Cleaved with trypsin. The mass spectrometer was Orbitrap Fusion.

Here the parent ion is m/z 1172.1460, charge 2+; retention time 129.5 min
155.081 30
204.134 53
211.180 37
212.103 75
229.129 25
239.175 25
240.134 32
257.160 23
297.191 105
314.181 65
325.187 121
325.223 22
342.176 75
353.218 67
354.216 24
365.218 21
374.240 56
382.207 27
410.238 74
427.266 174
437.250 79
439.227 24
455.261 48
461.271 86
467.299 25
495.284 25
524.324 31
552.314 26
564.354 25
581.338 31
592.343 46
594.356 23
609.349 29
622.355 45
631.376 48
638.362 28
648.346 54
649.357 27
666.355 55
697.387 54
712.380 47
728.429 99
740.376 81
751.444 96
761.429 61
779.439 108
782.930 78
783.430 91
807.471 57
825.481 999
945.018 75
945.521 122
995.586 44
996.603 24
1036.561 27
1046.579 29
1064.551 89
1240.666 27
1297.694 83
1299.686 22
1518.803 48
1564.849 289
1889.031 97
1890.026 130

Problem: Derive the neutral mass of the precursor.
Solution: That works out to 2342.277 Da: (m/z − 1.00728) × 2.

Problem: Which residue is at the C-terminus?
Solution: Lysine, K.

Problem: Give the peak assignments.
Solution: {"y(2)": 204.134, "y(4)": 374.240, "y(5)": 461.271, "y(7)": 631.376, "y(8)": 728.429, "y(9)": 825.481, "y(11)": 995.586, "y(14)": 1240.666, "y(15)": 1297.694, "y(18)": 1564.849, "y(18)^2+": 782.930, "y(22)": 1889.031, "y(22)^2+": 945.018, "b(5)": 342.176, "b(6)": 455.261, "b(7)": 552.314, "b(9)": 666.355, "b(10)": 779.439, "b(19)": 1518.803, "y(9)-H2O": 807.471, "b(6)-H2O": 437.250, "b(9)-H2O": 648.346, "b(10)-H2O": 761.429, "a(5)": 314.181, "a(6)": 427.266, "a(9)": 638.362, "a(10)": 751.444, "int. PG": 155.081, "int. PGG": 212.103, "int. GGLP": 325.187, "int. GLPP": 365.218, "int. PGLGG": 382.207, "int. PGLGGG": 439.227, "y(18)^2+ iso1": 783.430, "y(22)^2+ iso1": 945.521, "y(22) iso1": 1890.026}

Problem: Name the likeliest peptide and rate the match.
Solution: GLGGGLPGGLPGLGGGMGLPPGLSGLGK
Assignment confidence: confident, 99%

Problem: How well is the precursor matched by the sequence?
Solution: We calculate m/z 1172.1463, so the error is -0.3 ppm.